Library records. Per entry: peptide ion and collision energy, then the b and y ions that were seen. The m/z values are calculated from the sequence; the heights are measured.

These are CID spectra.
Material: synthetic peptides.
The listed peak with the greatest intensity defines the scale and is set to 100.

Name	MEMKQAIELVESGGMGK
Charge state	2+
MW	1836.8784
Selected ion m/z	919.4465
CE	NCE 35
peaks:
pk 261.090 2 [b2]
pk 392.131 13 [b3]
pk 439.226 2 [y9^2+]
pk 449.218 8 [y5]
pk 481.228 1 [b8^2+]
pk 503.747 2 [y10^2+]
pk 520.226 10 [b4]
pk 536.250 30 [y6]
pk 537.770 2 [b9^2+]
pk 560.289 2 [y11^2+]
pk 587.304 5 [b10^2+]
pk 595.808 2 [y12^2+]
pk 648.284 35 [b5]
pk 651.825 5 [b11^2+]
pk 659.837 5 [y13^2+]
pk 665.292 47 [y7]
pk 695.341 1 [b12^2+]
pk 719.321 28 [b6]
pk 723.885 28 [y14^2+]
pk 752.363 6 [b14^2+]
pk 764.361 47 [y8]
pk 789.405 100 [y15^2+]
pk 817.883 9 [b15^2+]
pk 832.406 47 [b7]
pk 846.394 14 [b16^2+]
pk 853.926 12 [y16^2+]
pk 877.445 65 [y9]
pk 961.448 19 [b8]
pk 1006.487 92 [y10]
pk 1074.532 26 [b9]
pk 1119.571 65 [y11]
pk 1173.601 38 [b10]
pk 1190.609 92 [y12]
pk 1302.643 23 [b11]
pk 1318.667 80 [y13]
pk 1389.675 8 [b12]
pk 1446.697 12 [b13]
pk 1503.718 3 [b14]
pk 1577.803 5 [y15]
pk 1634.759 8 [b15]
pk 1691.780 3 [b16]

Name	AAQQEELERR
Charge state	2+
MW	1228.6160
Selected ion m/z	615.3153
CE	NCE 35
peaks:
pk 175.119 14 [y1]
pk 271.140 30 [b3]
pk 331.220 100 [y2]
pk 351.698 20 [y5^2+]
pk 399.199 10 [b4]
pk 416.220 5 [y6^2+]
pk 460.263 6 [y3]
pk 480.249 16 [y7^2+]
pk 528.241 26 [b5]
pk 544.278 22 [y8^2+]
pk 573.347 45 [y4]
pk 579.797 25 [y9^2+]
pk 657.284 19 [b6]
pk 702.389 33 [y5]
pk 770.368 12 [b7]
pk 831.432 9 [y6]
pk 899.411 41 [b8]
pk 959.490 6 [y7]
pk 1055.512 65 [b9]

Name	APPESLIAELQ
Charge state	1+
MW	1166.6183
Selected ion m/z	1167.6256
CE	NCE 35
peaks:
pk 395.193 1 [b4]
pk 573.324 2 [y5]
pk 595.309 9 [b6]
pk 708.393 38 [b7]
pk 773.440 2 [y7]
pk 779.430 20 [b8]
pk 908.472 61 [b9]
pk 999.536 6 [y9]
pk 1021.556 100 [b10]
pk 1096.589 4 [y10]

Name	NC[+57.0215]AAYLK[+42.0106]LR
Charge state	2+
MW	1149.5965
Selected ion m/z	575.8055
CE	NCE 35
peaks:
pk 175.119 5 [y1]
pk 275.081 52 [b2]
pk 288.203 20 [y2]
pk 346.118 43 [b3]
pk 417.155 41 [b4]
pk 438.769 1 [y7^2+]
pk 458.309 46 [y3]
pk 488.750 2 [b8^2+]
pk 518.784 15 [y8^2+]
pk 571.393 27 [y4]
pk 580.218 2 [b5]
pk 693.302 17 [b6]
pk 734.456 90 [y5]
pk 805.493 76 [y6]
pk 863.408 14 [b7]
pk 876.530 100 [y7]
pk 976.492 13 [b8]

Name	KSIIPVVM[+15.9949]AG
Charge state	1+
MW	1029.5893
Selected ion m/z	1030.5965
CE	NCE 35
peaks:
pk 329.218 1 [b3]
pk 393.180 5 [y4]
pk 442.302 4 [b4]
pk 589.301 100 [y6]
pk 638.424 20 [b6]
pk 702.385 12 [y7]
pk 737.492 47 [b7]
pk 815.470 2 [y8]
pk 884.527 18 [b8]
pk 902.502 5 [y9]
pk 955.565 29 [b9]